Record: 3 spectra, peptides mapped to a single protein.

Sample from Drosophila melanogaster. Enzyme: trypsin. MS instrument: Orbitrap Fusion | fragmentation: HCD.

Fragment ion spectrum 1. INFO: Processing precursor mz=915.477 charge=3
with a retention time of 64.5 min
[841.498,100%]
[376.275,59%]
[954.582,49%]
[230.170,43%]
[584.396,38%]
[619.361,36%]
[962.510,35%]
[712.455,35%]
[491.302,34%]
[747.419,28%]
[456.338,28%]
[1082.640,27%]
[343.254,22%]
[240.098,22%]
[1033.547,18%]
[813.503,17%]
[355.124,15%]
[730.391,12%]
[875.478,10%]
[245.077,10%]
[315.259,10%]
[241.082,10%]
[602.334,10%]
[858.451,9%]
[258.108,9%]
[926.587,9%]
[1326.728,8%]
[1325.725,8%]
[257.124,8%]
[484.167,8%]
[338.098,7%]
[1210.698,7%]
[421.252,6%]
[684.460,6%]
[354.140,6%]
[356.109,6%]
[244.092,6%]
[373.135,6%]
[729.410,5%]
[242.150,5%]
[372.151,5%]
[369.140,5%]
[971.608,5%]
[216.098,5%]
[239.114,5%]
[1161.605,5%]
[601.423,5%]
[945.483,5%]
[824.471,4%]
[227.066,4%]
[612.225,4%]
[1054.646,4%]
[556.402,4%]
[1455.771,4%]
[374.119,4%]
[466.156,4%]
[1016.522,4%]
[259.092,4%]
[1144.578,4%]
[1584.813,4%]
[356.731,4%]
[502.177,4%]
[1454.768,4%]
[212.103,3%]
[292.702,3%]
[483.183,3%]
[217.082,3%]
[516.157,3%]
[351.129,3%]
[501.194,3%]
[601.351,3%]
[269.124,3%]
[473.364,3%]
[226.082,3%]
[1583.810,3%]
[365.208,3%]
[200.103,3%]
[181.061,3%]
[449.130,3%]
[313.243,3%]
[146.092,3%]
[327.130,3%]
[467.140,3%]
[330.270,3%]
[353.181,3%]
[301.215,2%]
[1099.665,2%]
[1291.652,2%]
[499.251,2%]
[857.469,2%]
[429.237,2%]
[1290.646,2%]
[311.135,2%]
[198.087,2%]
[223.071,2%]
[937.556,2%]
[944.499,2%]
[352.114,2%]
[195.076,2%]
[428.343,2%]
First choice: (tmt)-ILQQEIQQDEEQASQQQDK(tmt)
Match confidence: very strong, 99%
Fragment assignments: {"198.087": "int SQ-18", "200.103": "int QA", "216.098": "int SQ", "217.082": "int DE-28", "227.066": "int DE-18", "230.170": "intact tag", "240.098": "int QE-18", "241.082": "int EE-18", "242.150": "int LQ", "244.092": "int QD", "245.077": "int DE", "257.124": "int QQ", "258.108": "int QE", "259.092": "int EE", "315.259": "a1", "343.254": "b1", "355.124": "int QDE-18", "356.109": "int DEE-18", "365.208": "y4-18^2+", "372.151": "int QQD", "373.135": "int QDE", "374.119": "int DEE", "376.275": "y1", "428.343": "a2", "429.237": "y5-18^2+", "456.338": "b2", "491.302": "y2", "499.251": "int LQQE", "501.194": "int QQDE", "502.177": "int QDEE", "556.402": "a3", "584.396": "b3", "601.351": "y3-18", "602.334": "y3-17", "619.361": "y3", "684.460": "a4", "712.455": "b4", "729.410": "y4-18", "730.391": "y4-17", "747.419": "y4", "813.503": "a5", "824.471": "b5-17", "841.498": "b5", "857.469": "y5-18", "858.451": "y5-17", "875.478": "y5", "926.587": "a6", "937.556": "b6-17", "944.499": "y6-18", "945.483": "y6-17", "954.582": "b6", "962.510": "y6", "1016.522": "y7-17", "1033.547": "y7", "1054.646": "a7", "1082.640": "b7", "1144.578": "y8-17", "1161.605": "y8", "1210.698": "b8", "1290.646": "y9", "1291.652": "y9 isotope", "1325.725": "b9", "1326.728": "b9 isotope", "1454.768": "b10", "1455.771": "b10 isotope", "1583.810": "b11", "1584.813": "b11 isotope"}

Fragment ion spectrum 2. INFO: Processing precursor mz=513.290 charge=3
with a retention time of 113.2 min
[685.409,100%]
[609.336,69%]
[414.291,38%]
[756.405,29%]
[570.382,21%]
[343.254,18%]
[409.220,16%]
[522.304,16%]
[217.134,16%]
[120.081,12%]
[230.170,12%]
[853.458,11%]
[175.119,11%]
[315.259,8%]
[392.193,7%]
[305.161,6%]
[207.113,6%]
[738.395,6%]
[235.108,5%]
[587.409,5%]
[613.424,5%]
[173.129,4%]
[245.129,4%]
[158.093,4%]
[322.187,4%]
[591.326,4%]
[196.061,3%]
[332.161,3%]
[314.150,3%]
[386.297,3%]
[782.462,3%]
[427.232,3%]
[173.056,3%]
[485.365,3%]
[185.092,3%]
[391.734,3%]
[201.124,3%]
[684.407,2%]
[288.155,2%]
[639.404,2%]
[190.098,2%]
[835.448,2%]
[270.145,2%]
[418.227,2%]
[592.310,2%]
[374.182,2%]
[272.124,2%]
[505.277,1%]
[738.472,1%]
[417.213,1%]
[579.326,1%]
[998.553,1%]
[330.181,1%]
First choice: (tmt)-IAVGDPFSLSFR
Match confidence: very strong, 99%
Fragment assignments: {"120.081": "immonium F", "158.093": "y1-17", "173.056": "int GD", "173.129": "int SL-28", "175.119": "y1", "201.124": "int SL", "207.113": "int FS-28", "217.134": "int PF-28", "230.170": "intact tag", "235.108": "int FS", "245.129": "int PF", "270.145": "int SLS-18", "272.124": "int VGD", "288.155": "int SLS", "305.161": "y2-17", "314.150": "int PFS-18", "315.259": "a1", "322.187": "y2", "332.161": "int PFS", "343.254": "b1", "386.297": "a2", "392.193": "y3-17", "409.220": "y3", "414.291": "b2", "418.227": "y7-18^2+", "427.232": "y7^2+", "485.365": "a3", "505.277": "y4-17", "522.304": "y4", "570.382": "b4", "591.326": "y5-18", "592.310": "y5-17", "609.336": "y5", "685.409": "b5", "738.395": "y6-18", "756.405": "y6", "782.462": "b6", "835.448": "y7-18", "853.458": "y7", "998.553": "b8-18"}

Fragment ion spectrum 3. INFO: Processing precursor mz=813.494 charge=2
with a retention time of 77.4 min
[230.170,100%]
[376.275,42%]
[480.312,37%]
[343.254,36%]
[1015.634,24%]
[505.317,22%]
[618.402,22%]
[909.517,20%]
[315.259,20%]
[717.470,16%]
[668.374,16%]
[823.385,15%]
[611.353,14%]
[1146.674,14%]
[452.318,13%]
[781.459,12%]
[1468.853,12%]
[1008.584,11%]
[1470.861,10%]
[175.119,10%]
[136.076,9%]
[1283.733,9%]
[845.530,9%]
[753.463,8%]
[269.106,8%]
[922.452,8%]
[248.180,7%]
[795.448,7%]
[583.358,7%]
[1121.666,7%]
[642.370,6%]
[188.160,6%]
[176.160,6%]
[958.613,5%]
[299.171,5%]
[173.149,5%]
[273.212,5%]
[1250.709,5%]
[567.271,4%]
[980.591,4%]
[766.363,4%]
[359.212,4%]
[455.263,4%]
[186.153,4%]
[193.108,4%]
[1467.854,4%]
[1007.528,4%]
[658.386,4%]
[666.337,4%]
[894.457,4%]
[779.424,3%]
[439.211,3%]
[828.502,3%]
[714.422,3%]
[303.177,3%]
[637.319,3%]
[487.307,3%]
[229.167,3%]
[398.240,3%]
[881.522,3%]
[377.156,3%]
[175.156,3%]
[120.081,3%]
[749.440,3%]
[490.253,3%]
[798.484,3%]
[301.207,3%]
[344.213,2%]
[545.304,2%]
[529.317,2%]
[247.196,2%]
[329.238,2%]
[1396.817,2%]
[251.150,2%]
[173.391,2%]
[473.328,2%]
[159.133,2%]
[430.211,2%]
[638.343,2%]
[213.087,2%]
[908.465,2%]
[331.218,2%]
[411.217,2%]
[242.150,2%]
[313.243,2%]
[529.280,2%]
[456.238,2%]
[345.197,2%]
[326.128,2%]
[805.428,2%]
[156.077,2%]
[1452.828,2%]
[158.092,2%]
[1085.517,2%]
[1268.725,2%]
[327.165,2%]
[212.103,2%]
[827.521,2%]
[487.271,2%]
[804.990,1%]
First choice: (tmt)-LHMGLQVIEK(tmt)
Match confidence: very strong, 99%
Fragment assignments: {"230.170": "intact tag", "242.150": "int LQ", "269.106": "int HM", "299.171": "int GLQ", "315.259": "a1", "326.128": "int HMG", "343.254": "b1", "376.275": "y1", "398.240": "int GLQV", "430.211": "int MGLQ", "439.211": "int HMGL", "452.318": "a2", "455.263": "b6^2+", "480.312": "b2", "487.307": "y2-18", "505.317": "y2", "583.358": "a3", "611.353": "b3", "618.402": "y3", "642.370": "y9^2+", "668.374": "b4", "717.470": "y4", "753.463": "a5", "781.459": "b5", "827.521": "y5-18", "828.502": "y5-17", "845.530": "y5", "881.522": "a6", "909.517": "b6", "958.613": "y6", "980.591": "a7", "1008.584": "b7", "1015.634": "y7", "1121.666": "b8", "1146.674": "y8", "1250.709": "b9", "1283.733": "y9"}

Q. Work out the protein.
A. Stretchin-Mlck, isoform U (Strn-Mlck, A0A0B4KG35).